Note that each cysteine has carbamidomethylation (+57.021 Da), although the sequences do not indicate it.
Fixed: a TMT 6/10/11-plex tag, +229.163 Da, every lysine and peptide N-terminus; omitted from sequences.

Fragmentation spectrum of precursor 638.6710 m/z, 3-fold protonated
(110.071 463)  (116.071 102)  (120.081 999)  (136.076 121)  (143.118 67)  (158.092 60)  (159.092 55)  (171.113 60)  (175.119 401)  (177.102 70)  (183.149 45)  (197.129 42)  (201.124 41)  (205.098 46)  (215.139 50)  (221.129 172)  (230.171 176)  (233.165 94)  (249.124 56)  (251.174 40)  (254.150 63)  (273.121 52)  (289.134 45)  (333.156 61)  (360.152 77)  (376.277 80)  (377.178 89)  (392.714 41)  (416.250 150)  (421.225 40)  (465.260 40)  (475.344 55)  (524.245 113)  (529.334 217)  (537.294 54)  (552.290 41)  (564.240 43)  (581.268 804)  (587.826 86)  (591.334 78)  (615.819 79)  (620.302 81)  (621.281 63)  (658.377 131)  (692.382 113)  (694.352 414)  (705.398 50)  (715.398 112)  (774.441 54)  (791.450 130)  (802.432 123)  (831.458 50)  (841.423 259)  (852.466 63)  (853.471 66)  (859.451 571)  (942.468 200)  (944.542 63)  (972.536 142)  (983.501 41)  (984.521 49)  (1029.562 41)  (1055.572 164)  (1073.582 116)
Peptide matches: {"WIEGSGLTFLGFSDR": 0.99}
Monoisotopic mass: 1912.9886 Da
Bonds covered: 13 of 14
Measured neutral mass: 1912.991 Da
Order taken from the database: S13-D14
Ion assignments: 120.081 -> immonium F, 581.268 -> y5, 859.451 -> b6, 694.352 -> y6, 175.119 -> y1, 841.423 -> y7, 529.334 -> b2, 942.468 -> y8, 230.171 -> intact tag, 221.129 -> int. TF-CO, 416.250 -> b1, 972.536 -> b7, 658.377 -> b3, 802.432 -> b5, 1073.582 -> b8, 524.245 -> y4, 715.398 -> b4, 377.178 -> y3, 620.302 -> y12-NH3++, 360.152 -> y3-NH3, 177.102 -> int. GF-CO, 143.118 -> int. GL-CO, 944.542 -> a7, 158.092 -> y1-NH3, 171.113 -> int. GL, 249.124 -> int. TF, 159.092 -> immonium W, 774.441 -> a5, 273.121 -> y2-NH3, 831.458 -> a6, 215.139 -> int. LT, 205.098 -> int. GF, 564.240 -> y5-NH3, 197.129 -> int. LT-H2O

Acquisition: The sample derives from Synechococcus elongatus PCC 7942 = FACHB-805. Recorded for this sample: strain: PCC 7942; time: dawn; extract: insoluble pellet fraction. The proteins had been digested by trypsin. Acquisition details: instrument Orbitrap Fusion Lumos, fragmentation HCD.